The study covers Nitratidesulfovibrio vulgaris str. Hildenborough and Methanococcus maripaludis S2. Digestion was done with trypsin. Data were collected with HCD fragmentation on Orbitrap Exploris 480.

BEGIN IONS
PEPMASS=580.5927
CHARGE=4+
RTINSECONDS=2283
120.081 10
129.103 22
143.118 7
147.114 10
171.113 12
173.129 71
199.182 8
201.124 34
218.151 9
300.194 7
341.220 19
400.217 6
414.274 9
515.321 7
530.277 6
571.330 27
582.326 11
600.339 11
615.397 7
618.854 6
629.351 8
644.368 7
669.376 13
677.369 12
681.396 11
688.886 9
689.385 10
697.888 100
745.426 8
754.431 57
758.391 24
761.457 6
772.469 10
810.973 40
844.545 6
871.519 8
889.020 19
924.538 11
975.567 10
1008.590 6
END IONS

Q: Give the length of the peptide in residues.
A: The peptide is 23 residues long.

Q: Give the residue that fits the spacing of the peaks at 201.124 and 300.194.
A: Measured gap 99.070 versus residue mass 99.068: a match to valine (V).

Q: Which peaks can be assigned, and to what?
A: y(1)-H2O 129.103, internal VA-CO 143.118, y(1) 147.114, internal VA 171.113, a(2) 173.129, b(2) 201.124, y(2) 218.151, b(3) 300.194, internal AGVL 341.220, y(4) 414.274, y(5) 515.321, b(7)-H2O 582.326, b(7) 600.339, y(11)++ 618.854, y(6) 644.368, y(12)++ 669.376, b(8)-H2O 681.396, y(13)-H2O++ 688.886, y(13)-H2O++ isotope 689.385, y(13)++ 697.888, y(14)-H2O++ 745.426, y(14)++ 754.431, y(15)++ 810.973, y(17)++ 889.020, y(18)++ 924.538, y(9) 1008.590

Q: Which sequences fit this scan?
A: SLVATAGVLLGTVEHVKETPVAK [99%]

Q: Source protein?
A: Diaminopimelate decarboxylase (lysA, Q6LXZ3, Methanococcus maripaludis), residues 296 to 318.

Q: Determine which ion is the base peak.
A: The signal at m/z 697.888 is annotated y(13)++: the last 13 residues (GTVEHVKETPVAK), charge 2+.